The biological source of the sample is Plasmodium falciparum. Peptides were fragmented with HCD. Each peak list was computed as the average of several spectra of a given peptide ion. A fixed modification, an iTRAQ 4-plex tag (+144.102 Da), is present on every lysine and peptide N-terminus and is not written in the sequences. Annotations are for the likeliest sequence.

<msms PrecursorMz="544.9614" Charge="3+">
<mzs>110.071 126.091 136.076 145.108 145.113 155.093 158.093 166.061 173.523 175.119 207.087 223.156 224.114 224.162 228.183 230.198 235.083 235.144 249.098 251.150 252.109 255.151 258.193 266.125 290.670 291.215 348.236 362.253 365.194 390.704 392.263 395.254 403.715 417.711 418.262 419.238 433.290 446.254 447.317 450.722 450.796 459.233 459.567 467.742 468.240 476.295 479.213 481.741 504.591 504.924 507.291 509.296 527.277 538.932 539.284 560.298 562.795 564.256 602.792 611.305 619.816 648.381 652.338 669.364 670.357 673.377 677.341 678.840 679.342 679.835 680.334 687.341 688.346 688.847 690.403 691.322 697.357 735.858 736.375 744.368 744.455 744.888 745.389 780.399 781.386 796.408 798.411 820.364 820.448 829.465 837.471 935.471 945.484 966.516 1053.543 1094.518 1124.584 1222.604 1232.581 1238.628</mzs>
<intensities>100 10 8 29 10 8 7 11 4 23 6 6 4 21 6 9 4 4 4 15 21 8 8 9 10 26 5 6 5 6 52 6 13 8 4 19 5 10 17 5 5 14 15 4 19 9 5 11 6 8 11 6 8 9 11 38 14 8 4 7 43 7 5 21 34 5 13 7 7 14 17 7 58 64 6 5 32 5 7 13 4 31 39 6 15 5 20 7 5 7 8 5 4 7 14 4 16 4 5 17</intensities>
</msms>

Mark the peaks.
y1 = 175.12 | y2 = 447.32 | y2++ = 224.16 | y4 = 690.40 | y5 = 837.47 | y5++ = 419.24 | y6 = 966.52 | y7 = 1053.54 | y7++ = 527.28 | y8 = 1124.58 | y8++ = 562.80 | y9 = 1238.63 | y9++ = 619.82 | y10++ = 688.35 | y10+++ = 459.23 | b1 = 258.19 | b2 = 395.25 | b3 = 509.30 | b3++ = 255.15 | b4++ = 290.67 | b6 = 796.41 | y1-NH3 = 158.09 | y4-NH3 = 673.38 | y5-NH3 = 820.45 | y9-NH3++ = 611.31 | y10-H2O++ = 679.34 | y10-NH3++ = 679.84 | a1 = 230.20 | parent-NH3+++ = 539.28 | Imm-H = 110.07 | intact tag = 145.11 | y10+++ isotope = 459.57 | y10-NH3++ isotope = 680.33 | y10++ isotope = 688.85

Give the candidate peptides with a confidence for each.
IHNASEFNEKR
How sure: firm